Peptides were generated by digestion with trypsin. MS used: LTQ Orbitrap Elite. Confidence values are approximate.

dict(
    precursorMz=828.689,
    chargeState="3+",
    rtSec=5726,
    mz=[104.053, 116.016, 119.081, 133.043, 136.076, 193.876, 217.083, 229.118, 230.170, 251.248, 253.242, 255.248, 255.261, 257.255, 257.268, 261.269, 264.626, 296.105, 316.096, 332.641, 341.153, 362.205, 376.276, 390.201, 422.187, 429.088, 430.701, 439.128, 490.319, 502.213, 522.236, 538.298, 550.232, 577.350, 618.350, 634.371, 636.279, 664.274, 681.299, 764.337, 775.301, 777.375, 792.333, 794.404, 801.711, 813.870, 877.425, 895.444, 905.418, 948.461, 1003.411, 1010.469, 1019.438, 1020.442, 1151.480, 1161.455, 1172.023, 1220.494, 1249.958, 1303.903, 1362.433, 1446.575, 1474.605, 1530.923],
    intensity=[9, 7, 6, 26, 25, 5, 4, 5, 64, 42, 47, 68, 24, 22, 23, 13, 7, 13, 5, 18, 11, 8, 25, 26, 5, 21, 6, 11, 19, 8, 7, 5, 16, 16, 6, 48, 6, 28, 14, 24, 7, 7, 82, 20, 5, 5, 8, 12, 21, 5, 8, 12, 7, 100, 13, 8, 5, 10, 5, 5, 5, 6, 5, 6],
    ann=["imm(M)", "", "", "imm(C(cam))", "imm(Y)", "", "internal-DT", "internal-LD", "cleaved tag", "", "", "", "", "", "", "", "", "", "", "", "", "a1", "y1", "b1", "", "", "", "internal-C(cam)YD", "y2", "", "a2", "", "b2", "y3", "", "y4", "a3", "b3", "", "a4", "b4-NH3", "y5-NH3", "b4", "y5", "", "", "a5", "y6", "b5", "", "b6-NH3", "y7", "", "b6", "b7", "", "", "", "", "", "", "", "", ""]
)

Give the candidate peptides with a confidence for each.
(tmt)-C(cam)C(cam)NQLDMC(cam)YDTC(cam)GSNK(tmt)
Match probability: 99%

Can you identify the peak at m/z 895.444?
The ion observed at m/z 895.444 is y6. It represents the last 6 residues (TCGSNK), charge 1+.

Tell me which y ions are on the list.
y1, y2, y3, y4, y5, y6 and y7.

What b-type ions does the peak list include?
b1, b2, b3, b4, b5, b6 and b7.